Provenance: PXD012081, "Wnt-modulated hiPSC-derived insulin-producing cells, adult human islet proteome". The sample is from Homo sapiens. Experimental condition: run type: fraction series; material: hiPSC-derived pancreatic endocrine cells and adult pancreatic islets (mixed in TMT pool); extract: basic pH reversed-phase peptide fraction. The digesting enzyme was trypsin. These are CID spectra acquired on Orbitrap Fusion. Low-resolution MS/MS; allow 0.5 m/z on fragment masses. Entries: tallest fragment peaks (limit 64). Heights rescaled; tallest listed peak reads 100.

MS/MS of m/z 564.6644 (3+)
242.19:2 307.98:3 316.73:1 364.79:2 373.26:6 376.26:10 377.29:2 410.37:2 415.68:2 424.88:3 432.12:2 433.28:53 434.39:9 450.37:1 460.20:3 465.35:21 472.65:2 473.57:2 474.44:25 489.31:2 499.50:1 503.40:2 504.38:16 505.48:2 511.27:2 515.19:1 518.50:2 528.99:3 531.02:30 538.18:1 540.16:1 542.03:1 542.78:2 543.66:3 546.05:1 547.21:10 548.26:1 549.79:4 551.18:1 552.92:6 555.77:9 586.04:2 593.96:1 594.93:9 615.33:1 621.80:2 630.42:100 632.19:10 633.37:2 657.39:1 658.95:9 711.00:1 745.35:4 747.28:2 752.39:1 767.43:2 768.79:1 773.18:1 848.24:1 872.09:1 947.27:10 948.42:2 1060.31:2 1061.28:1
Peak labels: [(376.26, "y1 +K(+229.16)"), (433.28, "y2 +G"), (504.38, "y3 +A"), (632.19, "y4 +Q"), (745.35, "y5 +L"), (373.26, "y5++"), (473.57, "y7++ +TV"), (547.21, "y8++ +M(+15.99)"), (424.88, "b5++"), (947.27, "b6 +V"), (474.44, "b6++"), (531.02, "b7++ +L"), (594.93, "b8++ +Q"), (630.42, "b9++ +A"), (658.95, "b10++ +G"), (415.68, "b5-H2O++"), (465.35, "b6-H2O++"), (377.29, "y1 isotope"), (434.39, "y2 isotope"), (505.48, "y3 isotope"), (633.37, "y4 isotope"), (948.42, "b6 isotope")]
Ranking:
1. (+229.16)-EQLM(+15.99)TVLQAGK(+229.16) - 99%
Error: +1.2 ppm | Matched intensity: 80% | Bond coverage: 8 of 10 | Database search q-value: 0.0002 | Neutral mass: 1690.971 Da